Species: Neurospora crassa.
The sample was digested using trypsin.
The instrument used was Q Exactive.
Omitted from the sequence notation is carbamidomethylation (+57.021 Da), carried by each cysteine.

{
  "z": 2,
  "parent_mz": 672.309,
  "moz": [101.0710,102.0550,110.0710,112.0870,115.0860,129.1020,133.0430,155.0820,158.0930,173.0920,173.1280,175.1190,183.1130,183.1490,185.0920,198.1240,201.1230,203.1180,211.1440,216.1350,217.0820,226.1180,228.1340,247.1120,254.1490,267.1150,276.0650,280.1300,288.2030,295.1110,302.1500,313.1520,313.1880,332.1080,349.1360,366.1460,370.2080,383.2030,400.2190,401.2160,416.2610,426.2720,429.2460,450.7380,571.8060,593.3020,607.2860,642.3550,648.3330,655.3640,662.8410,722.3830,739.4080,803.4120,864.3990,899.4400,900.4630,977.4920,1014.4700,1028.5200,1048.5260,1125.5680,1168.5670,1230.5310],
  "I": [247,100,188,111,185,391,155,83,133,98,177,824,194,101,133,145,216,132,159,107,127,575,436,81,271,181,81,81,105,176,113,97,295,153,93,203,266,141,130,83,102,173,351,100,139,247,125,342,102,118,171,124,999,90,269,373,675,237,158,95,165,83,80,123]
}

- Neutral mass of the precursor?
  1342.603 Da, calculated as (m/z − 1.00728) × 2.

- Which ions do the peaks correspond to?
  175.1190: y1
416.2610: y3
642.3550: y5
739.4080: y6
370.2080: y6++
899.4400: y7
1014.4700: y8
1230.5310: y10
201.1230: b2
158.0930: y1-NH3
722.3830: y6-NH3
183.1130: b2-H2O
173.1280: a2
332.1080: int. SED
101.0710: Q immonium
102.0550: E immonium
112.0870: R-NH3 immonium
133.0430: C(cam) immonium

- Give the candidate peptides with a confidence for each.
  ISEDCPPEIQR
Chance of being right: 0.90
Close rivals: none in contention

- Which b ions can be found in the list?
  b2.

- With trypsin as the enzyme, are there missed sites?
  The peptide contains none.

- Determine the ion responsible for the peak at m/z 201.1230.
  The ion b2 accounts for m/z 201.1230: the first 2 residues (IS), charge 1+.